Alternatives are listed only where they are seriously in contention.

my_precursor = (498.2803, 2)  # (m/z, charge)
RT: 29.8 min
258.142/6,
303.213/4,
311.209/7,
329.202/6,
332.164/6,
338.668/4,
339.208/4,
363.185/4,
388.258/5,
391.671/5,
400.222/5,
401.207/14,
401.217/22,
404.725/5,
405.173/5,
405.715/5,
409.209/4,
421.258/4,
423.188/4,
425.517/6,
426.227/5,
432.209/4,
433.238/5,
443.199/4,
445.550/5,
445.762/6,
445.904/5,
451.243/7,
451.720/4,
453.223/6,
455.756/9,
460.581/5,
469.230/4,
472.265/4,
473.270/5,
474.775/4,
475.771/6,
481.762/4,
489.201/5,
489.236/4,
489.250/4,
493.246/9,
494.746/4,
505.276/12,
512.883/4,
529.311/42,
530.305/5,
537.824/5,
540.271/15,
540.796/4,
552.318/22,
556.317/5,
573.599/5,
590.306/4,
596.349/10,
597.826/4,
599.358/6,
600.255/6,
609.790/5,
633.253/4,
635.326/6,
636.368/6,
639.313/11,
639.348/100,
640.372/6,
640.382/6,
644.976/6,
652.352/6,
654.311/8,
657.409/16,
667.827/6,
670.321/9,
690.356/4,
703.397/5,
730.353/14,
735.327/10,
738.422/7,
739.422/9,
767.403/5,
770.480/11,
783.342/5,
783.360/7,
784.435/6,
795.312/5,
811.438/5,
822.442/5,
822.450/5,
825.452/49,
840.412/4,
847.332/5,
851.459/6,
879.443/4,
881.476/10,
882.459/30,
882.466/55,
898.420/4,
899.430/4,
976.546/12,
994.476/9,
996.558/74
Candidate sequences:
- LGSVSTIYR | confident
Modifications: none
Chemical formula: C44H74N12O14
Calculated mass: 994.5447 Da
Precursor mass error: +1.3 ppm
Explained intensity: 27%
Cleavages seen: 5 of 8
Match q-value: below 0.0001
Measured neutral mass: 994.546 Da
Fragment assignments: {"258.142": "b3", "339.208": "b4-18", "426.227": "b5-18", "552.318": "y4", "639.348": "y5", "640.372": "b7-18", "738.422": "y6", "825.452": "y7", "882.466": "y8"}

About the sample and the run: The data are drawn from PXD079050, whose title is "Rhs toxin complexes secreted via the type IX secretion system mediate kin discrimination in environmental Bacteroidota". The material is from Chryseobacterium nematophagum. Experimental condition: material: culture supernatant (secreted proteins); genotype: wild type; time: overnight culture; extract: TCA precipitation. Digestion was done with trypsin. Acquisition instrument: timsTOF HT.